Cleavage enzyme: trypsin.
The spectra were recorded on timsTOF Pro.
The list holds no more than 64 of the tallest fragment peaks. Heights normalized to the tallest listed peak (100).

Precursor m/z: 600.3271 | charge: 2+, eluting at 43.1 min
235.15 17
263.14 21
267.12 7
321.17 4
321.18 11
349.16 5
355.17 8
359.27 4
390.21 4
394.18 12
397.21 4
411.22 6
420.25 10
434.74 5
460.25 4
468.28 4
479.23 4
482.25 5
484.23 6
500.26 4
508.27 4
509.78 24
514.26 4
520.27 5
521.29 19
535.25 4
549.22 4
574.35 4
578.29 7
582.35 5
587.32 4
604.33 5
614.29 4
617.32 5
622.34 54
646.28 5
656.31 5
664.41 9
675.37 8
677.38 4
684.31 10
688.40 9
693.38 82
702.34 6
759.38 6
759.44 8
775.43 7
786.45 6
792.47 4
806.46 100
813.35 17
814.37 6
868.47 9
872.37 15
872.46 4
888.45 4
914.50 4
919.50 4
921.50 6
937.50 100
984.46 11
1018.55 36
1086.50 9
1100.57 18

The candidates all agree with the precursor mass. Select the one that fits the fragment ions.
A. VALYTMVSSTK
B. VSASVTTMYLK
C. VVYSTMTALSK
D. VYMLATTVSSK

Option D. Number of matched b and y ions: 2 for A, 1 for B, 1 for C and 10 for D.

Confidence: 99%
Peaks accounted for: 321.18 y3, 420.25 y4, 521.29 y5, 622.34 y6, 693.38 y7, 806.46 y8, 937.50 y9, 1100.57 y10, 263.14 b2, 394.18 b3, 604.33 y6-H2O, 675.37 y7-H2O, 919.50 y9-H2O, 460.25 y9-H2O²⁺, 235.15 a2, 479.23 internal-YMLA